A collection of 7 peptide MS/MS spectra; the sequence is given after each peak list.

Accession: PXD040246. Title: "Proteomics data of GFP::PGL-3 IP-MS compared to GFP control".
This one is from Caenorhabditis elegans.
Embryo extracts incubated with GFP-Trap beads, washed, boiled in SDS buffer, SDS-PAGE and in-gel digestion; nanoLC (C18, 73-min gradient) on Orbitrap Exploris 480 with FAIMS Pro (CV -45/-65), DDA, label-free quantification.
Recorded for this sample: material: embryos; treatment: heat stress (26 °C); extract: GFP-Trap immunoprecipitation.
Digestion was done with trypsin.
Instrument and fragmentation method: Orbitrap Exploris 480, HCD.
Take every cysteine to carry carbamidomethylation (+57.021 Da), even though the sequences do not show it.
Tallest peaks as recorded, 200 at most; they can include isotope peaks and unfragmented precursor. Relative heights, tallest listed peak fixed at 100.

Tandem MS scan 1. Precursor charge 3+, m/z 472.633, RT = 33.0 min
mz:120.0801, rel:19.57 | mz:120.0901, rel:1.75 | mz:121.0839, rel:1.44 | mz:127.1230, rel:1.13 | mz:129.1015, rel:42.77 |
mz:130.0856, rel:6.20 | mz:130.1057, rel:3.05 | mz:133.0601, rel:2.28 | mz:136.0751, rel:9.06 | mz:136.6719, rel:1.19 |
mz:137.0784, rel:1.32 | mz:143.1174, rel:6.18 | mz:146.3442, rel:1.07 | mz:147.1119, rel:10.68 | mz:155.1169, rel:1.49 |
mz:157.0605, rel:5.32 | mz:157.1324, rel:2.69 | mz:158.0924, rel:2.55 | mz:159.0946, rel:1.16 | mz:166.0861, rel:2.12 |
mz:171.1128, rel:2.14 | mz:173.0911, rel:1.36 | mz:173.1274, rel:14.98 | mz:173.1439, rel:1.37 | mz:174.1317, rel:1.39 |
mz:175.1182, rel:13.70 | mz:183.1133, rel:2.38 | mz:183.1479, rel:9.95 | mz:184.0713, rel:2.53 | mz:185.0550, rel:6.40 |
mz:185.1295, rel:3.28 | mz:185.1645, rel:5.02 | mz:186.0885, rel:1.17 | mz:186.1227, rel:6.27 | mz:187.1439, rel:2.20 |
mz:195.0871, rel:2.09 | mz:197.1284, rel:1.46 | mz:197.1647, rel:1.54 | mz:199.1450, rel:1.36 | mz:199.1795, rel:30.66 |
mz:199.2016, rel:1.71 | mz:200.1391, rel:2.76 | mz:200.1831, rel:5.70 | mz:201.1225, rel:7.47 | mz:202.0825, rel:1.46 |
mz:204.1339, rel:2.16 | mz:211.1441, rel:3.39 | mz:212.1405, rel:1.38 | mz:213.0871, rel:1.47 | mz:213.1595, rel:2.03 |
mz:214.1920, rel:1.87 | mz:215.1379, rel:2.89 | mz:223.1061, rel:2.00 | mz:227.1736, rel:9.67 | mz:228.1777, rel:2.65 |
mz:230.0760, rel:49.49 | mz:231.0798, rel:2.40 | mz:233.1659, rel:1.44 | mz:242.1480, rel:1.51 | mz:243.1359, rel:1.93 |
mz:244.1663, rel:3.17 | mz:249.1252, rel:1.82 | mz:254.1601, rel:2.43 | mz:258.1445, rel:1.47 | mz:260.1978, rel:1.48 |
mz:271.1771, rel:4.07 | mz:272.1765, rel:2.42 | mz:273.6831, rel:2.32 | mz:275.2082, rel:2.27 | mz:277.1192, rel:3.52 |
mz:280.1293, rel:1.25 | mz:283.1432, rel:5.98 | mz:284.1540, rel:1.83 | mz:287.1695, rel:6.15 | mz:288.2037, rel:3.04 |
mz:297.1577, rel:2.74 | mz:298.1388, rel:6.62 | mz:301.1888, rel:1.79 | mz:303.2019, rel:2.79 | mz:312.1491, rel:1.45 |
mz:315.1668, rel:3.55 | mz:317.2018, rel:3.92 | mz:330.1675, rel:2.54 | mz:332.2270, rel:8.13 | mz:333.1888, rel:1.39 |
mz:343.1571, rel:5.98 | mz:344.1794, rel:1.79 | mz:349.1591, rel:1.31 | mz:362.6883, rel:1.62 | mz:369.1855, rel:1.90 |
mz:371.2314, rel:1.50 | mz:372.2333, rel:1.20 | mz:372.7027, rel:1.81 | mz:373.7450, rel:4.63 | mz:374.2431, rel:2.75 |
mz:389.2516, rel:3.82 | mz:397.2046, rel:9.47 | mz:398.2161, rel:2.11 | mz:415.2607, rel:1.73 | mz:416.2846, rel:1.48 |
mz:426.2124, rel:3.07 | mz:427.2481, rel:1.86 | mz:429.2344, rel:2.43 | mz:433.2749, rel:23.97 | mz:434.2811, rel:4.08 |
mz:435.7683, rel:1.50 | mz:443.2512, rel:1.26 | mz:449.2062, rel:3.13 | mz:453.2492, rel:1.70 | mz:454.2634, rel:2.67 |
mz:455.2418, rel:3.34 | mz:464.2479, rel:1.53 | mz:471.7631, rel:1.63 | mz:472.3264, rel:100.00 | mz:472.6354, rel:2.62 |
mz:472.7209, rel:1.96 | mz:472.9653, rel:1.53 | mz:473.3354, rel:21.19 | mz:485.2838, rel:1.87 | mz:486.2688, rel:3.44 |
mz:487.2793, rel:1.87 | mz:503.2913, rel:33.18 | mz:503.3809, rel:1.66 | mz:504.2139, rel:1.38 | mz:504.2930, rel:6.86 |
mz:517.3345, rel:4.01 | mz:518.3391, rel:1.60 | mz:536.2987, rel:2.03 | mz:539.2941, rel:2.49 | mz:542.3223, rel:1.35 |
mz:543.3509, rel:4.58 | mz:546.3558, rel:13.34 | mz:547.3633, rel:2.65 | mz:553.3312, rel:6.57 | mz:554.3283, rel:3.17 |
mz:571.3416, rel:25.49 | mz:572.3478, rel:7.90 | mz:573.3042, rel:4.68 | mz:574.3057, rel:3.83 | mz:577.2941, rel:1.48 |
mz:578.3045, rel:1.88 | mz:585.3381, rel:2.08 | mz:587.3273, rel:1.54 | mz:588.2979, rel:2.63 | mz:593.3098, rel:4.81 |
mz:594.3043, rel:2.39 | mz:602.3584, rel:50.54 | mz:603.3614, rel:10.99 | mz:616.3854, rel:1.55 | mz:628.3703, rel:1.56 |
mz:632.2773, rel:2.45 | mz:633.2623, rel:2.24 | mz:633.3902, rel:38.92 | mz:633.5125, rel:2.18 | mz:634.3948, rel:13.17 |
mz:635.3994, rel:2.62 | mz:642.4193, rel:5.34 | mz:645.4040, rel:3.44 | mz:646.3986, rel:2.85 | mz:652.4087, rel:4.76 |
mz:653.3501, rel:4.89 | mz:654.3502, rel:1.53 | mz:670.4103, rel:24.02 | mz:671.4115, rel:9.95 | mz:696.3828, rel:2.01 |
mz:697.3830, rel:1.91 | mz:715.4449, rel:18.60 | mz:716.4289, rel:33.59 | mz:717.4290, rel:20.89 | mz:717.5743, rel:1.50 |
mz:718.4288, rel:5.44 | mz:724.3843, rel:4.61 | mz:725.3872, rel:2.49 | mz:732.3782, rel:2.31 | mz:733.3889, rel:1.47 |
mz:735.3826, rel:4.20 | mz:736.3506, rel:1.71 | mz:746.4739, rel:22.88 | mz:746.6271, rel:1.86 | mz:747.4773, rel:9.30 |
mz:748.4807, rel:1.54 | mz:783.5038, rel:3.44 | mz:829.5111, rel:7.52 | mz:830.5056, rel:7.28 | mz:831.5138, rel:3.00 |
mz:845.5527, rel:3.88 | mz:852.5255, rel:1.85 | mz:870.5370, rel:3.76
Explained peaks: 147.1119 is y1 +K, 275.2082 is y2 +K, 332.2270 is y3 +G, 433.2749 is y4 +T, 546.3558 is y5 +I, 273.6831 is y5²⁺, 633.3902 is y6 +S, 317.2018 is y6²⁺, 746.4739 is y7 +L, 373.7450 is y7²⁺, 845.5527 is y8 +V, 371.2314 is b3 +KIE, 571.3416 is b5 +TV, 670.4103 is b6 +V, 783.5038 is b7 +L, 870.5370 is b8 +S, 435.7683 is b8²⁺, 129.1015 is y1-H2O, 130.0856 is y1-NH3, 415.2607 is y4-H2O, 454.2634 is b4-H2O, 455.2418 is b4-NH3, 553.3312 is b5-H2O, 652.4087 is b6-H2O, 852.5255 is b8-H2O, 427.2481 is b8-NH3²⁺, 214.1920 is a2, 543.3509 is a5, 642.4193 is a6, 287.1695 is TGK internal, 330.1675 is ETV internal, 344.1794 is IET internal, 429.2344 is ETVV internal, 443.2512 is IETV internal, 130.1057 is y1-H2O+i, 374.2431 is y7²⁺+i, 434.2811 is y4+i, 547.3633 is y5+i, 572.3478 is b5+i, 634.3948 is y6+i, 635.3994 is y6+2i, 671.4115 is b6+i, 747.4773 is y7+i, 748.4807 is y7+2i
Peptide candidates:
1) KIETVVLSITGKK: 99%
Theoretical neutral mass: 1414.8759 Da
Source protein: 26S proteasome non-ATPase regulatory subunit 1 (rpn-2, Q18115)
Protein's organism: Caenorhabditis elegans
Precursor neutral mass: 1414.877 Da

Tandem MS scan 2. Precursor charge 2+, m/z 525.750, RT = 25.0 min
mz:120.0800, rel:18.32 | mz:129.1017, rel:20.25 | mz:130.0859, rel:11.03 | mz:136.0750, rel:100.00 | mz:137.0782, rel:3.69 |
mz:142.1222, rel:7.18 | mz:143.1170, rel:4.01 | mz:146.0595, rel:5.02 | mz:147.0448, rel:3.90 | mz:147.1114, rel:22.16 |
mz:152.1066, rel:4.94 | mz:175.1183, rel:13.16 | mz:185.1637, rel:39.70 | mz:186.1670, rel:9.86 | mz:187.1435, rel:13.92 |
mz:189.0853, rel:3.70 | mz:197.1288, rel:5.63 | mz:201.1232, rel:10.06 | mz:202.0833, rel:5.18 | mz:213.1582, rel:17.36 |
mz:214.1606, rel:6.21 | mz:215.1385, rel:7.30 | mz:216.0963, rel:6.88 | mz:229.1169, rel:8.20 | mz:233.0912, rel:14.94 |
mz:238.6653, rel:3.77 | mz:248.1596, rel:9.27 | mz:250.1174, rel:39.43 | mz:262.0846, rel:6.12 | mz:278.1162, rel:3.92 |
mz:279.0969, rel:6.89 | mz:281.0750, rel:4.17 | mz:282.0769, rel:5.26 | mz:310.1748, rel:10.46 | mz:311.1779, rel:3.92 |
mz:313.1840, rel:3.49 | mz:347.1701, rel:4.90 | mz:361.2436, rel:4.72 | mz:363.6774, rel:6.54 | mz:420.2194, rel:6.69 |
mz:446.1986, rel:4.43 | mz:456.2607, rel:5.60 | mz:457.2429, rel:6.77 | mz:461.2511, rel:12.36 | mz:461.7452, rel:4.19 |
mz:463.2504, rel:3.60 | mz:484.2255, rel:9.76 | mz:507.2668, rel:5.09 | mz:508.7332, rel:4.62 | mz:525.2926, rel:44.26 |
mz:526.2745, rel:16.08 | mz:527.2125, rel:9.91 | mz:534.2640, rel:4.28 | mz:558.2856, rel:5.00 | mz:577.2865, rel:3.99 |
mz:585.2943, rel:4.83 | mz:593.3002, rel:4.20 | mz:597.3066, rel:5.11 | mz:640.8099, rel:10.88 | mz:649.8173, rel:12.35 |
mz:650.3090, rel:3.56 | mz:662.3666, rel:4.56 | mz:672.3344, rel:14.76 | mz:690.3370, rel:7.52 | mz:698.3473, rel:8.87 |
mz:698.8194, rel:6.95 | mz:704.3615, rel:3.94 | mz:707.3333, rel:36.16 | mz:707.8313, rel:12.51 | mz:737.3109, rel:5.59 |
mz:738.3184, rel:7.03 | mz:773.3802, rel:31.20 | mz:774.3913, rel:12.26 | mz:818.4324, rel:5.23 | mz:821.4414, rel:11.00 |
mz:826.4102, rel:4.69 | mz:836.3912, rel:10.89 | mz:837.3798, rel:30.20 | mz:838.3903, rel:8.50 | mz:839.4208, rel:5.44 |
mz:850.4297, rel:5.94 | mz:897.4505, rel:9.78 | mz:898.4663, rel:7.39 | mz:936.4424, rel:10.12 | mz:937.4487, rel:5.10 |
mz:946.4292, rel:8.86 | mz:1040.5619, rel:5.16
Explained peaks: 147.1114 is y1 +K, 310.1748 is y2 +Y, 457.2429 is y3 +F, 558.2856 is y4 +T, 672.3344 is y5 +N, 773.3802 is y6 +T, 936.4424 is y7 +Y, 278.1162 is b2 +NY, 129.1017 is y1-H2O, 130.0859 is y1-NH3, 250.1174 is a2, 120.0800 is immonium F, 136.0750 is immonium Y, 137.0782 is immonium Y+i, 311.1779 is y2+i, 937.4487 is y7+i
Peptide candidates:
1) NYTNTFYK: 99%
Theoretical neutral mass: 1049.4818 Da
Source protein: Arf-GAP with ANK repeat and PH domain-containing protein cnt-1 (cnt-1, Q9XXH8)
Protein's organism: Caenorhabditis elegans
Precursor neutral mass: 1049.485 Da

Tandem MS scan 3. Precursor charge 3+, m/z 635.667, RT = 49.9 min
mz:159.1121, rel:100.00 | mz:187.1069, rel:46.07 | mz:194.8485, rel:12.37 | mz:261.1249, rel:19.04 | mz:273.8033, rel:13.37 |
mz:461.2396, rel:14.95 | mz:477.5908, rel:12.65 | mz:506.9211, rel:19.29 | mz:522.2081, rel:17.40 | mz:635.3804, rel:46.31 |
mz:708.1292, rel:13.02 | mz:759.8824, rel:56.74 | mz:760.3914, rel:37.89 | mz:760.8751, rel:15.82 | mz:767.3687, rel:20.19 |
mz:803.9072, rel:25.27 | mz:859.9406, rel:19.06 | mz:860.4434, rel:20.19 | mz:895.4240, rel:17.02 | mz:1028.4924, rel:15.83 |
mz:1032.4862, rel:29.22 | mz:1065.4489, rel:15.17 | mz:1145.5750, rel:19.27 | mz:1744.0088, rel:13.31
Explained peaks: 767.3687 is y7, 895.4240 is y8 +Q, 1032.4862 is y9 +H, 1145.5750 is y10 +L, 759.8824 is y13²⁺ +PYI, 859.9406 is y15²⁺ +LS, 187.1069 is b2 +SV, 159.1121 is a2, 261.1249 is PY internal, 461.2396 is LSPY internal, 860.4434 is y15²⁺+i
Peptide candidates:
1) SVLSPYILHQFATDSAR: 90%
Theoretical neutral mass: 1903.9792 Da
Source protein: SWIM-type domain-containing protein (ebax-1, Q21875)
Protein's organism: Caenorhabditis elegans
Precursor neutral mass: 1903.979 Da

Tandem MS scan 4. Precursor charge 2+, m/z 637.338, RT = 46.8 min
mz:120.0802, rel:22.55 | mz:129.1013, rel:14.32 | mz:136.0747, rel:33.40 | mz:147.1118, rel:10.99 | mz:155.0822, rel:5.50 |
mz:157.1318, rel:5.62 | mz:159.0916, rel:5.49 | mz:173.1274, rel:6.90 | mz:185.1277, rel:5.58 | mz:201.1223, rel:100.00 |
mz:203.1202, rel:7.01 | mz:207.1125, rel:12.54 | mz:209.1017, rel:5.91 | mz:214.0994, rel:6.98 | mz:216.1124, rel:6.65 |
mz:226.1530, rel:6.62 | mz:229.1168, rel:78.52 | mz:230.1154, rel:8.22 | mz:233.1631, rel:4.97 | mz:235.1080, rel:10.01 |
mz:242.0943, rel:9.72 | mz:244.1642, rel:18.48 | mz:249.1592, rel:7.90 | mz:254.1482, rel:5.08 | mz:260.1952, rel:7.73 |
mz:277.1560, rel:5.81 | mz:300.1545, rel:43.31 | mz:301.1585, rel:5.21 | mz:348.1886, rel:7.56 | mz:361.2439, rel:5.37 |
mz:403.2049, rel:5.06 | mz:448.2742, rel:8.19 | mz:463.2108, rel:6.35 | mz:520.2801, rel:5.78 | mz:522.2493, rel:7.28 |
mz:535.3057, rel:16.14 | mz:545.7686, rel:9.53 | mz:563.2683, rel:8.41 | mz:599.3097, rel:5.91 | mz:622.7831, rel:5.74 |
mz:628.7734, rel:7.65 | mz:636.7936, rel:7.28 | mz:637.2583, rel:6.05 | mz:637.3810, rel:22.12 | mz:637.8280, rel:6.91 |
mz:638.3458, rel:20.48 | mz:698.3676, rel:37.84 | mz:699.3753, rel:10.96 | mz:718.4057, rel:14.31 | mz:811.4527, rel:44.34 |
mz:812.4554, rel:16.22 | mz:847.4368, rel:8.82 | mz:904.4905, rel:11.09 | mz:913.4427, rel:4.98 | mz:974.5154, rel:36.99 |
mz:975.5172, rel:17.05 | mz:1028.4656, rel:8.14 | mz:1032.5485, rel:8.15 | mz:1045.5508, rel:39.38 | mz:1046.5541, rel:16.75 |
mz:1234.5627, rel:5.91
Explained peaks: 147.1118 is y1 +K, 260.1952 is y2 +L, 361.2439 is y3 +T, 448.2742 is y4 +S, 535.3057 is y5 +S, 698.3676 is y6 +Y, 811.4527 is y7 +L, 974.5154 is y8 +Y, 1045.5508 is y9 +A, 229.1168 is b2 +DL, 300.1545 is b3 +A, 129.1013 is y1-H2O, 201.1223 is a2, 157.1318 is LA-CO internal, 185.1277 is LA internal, 207.1125 is AY-CO internal, 235.1080 is AY internal, 348.1886 is LAY internal, 136.0747 is immonium Y, 301.1585 is b3+i, 699.3753 is y6+i, 812.4554 is y7+i, 975.5172 is y8+i, 1046.5541 is y9+i
Peptide candidates:
1) DLAYLYSSTLK: 99%
Theoretical neutral mass: 1272.6602 Da
Source protein: Exocyst complex component 5 (sec-10, Q18406)
Protein's organism: Caenorhabditis elegans
Precursor neutral mass: 1272.661 Da

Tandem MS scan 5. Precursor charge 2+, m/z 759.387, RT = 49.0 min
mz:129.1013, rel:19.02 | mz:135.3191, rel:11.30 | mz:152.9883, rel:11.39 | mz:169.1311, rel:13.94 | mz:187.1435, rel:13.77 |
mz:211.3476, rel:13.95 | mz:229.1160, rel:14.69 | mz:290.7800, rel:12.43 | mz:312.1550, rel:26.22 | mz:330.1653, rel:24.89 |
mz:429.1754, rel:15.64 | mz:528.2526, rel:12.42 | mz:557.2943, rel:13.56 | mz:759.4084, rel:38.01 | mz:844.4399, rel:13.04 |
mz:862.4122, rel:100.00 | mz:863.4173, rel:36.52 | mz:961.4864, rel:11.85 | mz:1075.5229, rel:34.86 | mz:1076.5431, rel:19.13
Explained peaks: 862.4122 is y8, 961.4864 is y9 +V, 1075.5229 is y10 +N, 229.1160 is b2 +ID, 330.1653 is b3 +T, 557.2943 is b5 +IN, 129.1013 is y1-H2O, 312.1550 is b3-H2O, 429.1754 is PAEM internal, 863.4173 is y8+i
Peptide candidates:
1) IDTINVPAEMVMGK: 90%
Theoretical neutral mass: 1516.7629 Da
Source protein: LiPocalin-Related protein (lpr-6, Q23162)
Protein's organism: Caenorhabditis elegans
Precursor neutral mass: 1516.759 Da

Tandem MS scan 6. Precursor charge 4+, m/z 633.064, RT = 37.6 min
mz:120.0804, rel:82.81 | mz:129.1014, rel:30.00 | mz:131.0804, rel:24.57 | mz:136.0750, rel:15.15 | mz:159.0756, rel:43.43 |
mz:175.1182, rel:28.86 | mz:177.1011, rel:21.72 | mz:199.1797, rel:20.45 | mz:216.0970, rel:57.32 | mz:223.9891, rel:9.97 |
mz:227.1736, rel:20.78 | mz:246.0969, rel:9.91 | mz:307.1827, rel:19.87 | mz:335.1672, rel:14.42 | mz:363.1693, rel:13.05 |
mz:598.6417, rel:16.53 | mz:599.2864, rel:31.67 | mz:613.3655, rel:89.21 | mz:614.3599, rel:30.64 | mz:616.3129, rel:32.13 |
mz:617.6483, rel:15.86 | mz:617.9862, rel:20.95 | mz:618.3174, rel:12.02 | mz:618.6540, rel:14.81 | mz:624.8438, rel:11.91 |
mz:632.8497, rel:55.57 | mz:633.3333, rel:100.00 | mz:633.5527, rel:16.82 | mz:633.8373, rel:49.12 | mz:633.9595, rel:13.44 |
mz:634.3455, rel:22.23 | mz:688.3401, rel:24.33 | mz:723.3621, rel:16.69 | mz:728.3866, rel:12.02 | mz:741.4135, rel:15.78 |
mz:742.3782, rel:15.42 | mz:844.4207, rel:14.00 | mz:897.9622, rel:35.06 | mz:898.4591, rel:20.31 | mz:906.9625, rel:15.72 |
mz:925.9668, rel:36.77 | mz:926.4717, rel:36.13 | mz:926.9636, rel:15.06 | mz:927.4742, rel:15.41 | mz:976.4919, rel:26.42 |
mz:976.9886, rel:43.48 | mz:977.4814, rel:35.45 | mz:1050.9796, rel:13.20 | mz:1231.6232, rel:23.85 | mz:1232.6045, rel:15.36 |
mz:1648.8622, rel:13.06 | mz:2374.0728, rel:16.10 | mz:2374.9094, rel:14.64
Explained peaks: 175.1182 is y1 +R, 613.3655 is y5, 307.1827 is y5²⁺, 728.3866 is y6 +D, 1231.6232 is y10, 616.3129 is y10²⁺, 598.6417 is y15³⁺, 925.9668 is y16²⁺ +G, 617.6483 is y16³⁺, 976.4919 is y17²⁺ +T, 159.0756 is b2 +TG, 216.0970 is b3 +G, 363.1693 is b4 +F, 131.0804 is a2, 335.1672 is a4, 199.1797 is IL-CO internal, 227.1736 is IL internal, 120.0804 is immonium F, 136.0750 is immonium Y, 617.9862 is y16³⁺+i, 618.3174 is y16³⁺+2i, 618.6540 is y16³⁺+3i, 926.4717 is y16²⁺+i, 976.9886 is y17²⁺+i
Peptide candidates:
1) TGGFSQTGPTLHNPYKDDPILDR: 90%
Theoretical neutral mass: 2528.2296 Da
Source protein: Acyl-CoA dehydrogenase family member 11 (acdh-11, Q9XWZ2)
Protein's organism: Caenorhabditis elegans
Precursor neutral mass: 2528.227 Da

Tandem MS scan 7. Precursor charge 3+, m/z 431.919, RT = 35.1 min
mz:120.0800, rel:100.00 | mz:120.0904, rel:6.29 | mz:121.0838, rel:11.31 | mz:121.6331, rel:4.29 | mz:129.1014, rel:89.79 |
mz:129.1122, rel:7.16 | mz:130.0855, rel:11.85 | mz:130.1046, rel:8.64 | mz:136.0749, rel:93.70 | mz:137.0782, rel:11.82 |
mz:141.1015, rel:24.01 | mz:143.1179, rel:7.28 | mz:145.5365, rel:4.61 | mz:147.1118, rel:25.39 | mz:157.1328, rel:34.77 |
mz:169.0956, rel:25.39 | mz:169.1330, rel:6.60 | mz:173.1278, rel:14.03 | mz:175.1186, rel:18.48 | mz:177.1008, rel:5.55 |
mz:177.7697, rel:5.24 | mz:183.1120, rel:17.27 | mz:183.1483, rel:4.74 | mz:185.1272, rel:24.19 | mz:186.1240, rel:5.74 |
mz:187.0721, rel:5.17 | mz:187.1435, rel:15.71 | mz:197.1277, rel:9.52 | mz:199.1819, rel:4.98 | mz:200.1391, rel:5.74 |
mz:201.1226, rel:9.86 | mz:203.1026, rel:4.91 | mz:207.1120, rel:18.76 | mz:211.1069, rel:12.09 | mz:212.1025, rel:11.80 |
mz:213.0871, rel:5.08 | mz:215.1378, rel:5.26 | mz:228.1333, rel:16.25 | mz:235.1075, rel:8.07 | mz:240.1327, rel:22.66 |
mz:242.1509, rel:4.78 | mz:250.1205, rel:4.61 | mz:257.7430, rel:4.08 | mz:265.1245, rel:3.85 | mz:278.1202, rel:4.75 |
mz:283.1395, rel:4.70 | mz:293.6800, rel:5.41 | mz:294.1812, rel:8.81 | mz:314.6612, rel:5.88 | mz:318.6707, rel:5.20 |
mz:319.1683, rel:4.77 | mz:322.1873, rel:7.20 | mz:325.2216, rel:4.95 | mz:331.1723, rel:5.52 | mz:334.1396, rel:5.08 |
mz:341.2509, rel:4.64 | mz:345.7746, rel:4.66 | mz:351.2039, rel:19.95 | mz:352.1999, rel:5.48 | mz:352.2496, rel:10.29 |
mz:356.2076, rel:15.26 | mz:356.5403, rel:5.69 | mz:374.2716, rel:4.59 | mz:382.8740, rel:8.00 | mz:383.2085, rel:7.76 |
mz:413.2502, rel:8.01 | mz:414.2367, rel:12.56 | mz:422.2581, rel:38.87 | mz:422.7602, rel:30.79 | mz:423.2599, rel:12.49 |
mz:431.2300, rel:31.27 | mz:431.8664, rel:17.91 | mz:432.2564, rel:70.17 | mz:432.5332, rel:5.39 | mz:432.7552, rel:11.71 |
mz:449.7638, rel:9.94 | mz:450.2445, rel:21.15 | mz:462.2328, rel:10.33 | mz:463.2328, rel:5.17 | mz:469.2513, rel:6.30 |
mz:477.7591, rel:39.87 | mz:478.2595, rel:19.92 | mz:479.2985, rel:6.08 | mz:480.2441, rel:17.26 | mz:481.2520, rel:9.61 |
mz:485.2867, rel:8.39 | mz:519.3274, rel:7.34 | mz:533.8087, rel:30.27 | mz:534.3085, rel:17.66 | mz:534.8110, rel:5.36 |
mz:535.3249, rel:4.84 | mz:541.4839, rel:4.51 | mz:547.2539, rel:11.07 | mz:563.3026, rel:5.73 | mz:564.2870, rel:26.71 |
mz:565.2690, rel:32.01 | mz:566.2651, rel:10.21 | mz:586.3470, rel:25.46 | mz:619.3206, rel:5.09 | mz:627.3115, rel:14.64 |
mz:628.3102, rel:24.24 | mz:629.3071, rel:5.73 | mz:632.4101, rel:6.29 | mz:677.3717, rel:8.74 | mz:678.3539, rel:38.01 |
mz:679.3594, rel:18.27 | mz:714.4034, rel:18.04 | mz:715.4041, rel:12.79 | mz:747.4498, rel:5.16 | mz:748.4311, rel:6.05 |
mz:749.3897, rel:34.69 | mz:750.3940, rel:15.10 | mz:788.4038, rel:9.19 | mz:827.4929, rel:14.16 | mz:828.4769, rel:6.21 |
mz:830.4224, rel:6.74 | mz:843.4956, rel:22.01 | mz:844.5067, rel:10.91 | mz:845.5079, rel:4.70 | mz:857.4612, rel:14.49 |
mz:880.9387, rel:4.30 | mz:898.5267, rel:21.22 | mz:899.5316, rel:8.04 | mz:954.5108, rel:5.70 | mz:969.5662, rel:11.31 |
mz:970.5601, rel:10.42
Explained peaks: 147.1118 is y1 +K, 586.3470 is y4 +WRP, 293.6800 is y4²⁺, 714.4034 is y5 +Q, 827.4929 is y6 +L, 898.5267 is y7 +A, 449.7638 is y7²⁺, 969.5662 is y8 +A, 485.2867 is y8²⁺, 533.8087 is y9²⁺ +P, 356.2076 is y9³⁺, 228.1333 is b2 +IN, 129.1014 is y1-H2O, 130.0855 is y1-NH3, 211.1069 is b2-NH3, 200.1391 is a2, 129.1122 is immonium R, 130.1046 is y1-H2O+i, 356.5403 is y9³⁺+i, 534.3085 is y9²⁺+i, 534.8110 is y9²⁺+2i, 715.4041 is y5+i, 899.5316 is y7+i
Peptide candidates:
1) INPAALQWRPK: 90%
Theoretical neutral mass: 1292.7353 Da
Source protein: Histone acetyltransferase Tip60 homolog (mys-1, Q9TYU5)
Protein's organism: Caenorhabditis elegans
Precursor neutral mass: 1292.735 Da